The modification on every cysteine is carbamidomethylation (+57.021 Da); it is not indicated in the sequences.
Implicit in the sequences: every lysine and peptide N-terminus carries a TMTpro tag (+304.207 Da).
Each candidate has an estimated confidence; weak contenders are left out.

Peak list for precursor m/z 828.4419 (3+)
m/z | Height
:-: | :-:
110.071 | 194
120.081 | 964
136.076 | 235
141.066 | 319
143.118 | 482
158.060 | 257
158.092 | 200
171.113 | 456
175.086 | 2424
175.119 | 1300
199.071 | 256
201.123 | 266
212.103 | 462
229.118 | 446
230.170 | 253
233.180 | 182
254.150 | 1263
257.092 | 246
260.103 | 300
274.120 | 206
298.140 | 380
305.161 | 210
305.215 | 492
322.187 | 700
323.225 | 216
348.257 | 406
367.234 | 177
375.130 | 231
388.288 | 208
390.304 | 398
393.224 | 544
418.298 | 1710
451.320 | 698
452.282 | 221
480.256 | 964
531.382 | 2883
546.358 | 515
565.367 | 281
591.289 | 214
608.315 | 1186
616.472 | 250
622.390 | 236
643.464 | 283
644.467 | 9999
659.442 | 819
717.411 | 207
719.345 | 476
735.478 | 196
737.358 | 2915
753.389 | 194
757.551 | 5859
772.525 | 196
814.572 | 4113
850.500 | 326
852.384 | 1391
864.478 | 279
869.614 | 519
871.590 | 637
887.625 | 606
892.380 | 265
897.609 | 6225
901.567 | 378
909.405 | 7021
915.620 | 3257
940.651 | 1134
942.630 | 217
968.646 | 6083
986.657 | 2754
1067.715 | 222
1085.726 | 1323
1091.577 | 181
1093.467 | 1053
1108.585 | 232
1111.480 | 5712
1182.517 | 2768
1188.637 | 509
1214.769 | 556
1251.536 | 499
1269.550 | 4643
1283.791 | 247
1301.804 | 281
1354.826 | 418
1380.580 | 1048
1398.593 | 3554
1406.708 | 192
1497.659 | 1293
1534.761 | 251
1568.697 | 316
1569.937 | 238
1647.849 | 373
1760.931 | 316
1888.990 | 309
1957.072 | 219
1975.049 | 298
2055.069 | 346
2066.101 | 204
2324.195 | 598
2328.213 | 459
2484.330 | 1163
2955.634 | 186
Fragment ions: y1 at 175.119; y2 at 322.187; y3 at 393.224; y4 at 480.256; y5 at 608.315; y6 at 737.358; y7 at 852.384; y8 at 909.405; y9 at 1111.480; y10 at 1182.517; y11 at 1269.550; y12 at 1398.593; y13 at 1497.659; y14 at 1568.697; b1 at 418.298; b2 at 531.382; b3 at 644.467; b4 at 757.551; b5 at 814.572; b6 at 915.620; b7 at 986.657; b8 at 1085.726; b9 at 1214.769; b10 at 1301.804; y1-NH3 at 158.092; y2-NH3 at 305.161; y5-NH3 at 591.289; y6-H2O at 719.345; y8-NH3 at 892.380; y9-H2O at 1093.467; y11-H2O at 1251.536; y12-H2O at 1380.580; b6-H2O at 897.609; b7-H2O at 968.646; b8-H2O at 1067.715; b10-H2O at 1283.791; b11-H2O at 1354.826; a1 at 390.304; a3 at 616.472; a6 at 887.625; int(LG-CO) at 143.118; int(LG) at 171.113; int(VE-CO) at 201.123; int(VE) at 229.118; int(W(+15.99)G) at 260.103; int(AW(+15.99)) at 274.120; int(W(+15.99)GD) at 375.130; immonium F at 120.081; cleaved tag at 305.215
Possible peptides:
* ILLLGTAVESAW(+15.99)GDEQSAFR (fairly high)
Theoretical neutral mass: 2482.3028 Da
Explained intensity: 81%
Bonds covered: 19 of 19
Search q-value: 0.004
Species: Rattus norvegicus
Order not fixed by the main ion series: none

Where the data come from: Biological source: Rattus norvegicus. Experimental condition: material: hippocampus; time: aged (70 weeks old at start); tmt mix: ethanol gavage and water gavage rats; fraction: 13. Protease: trypsin. Measured on Q Exactive HF.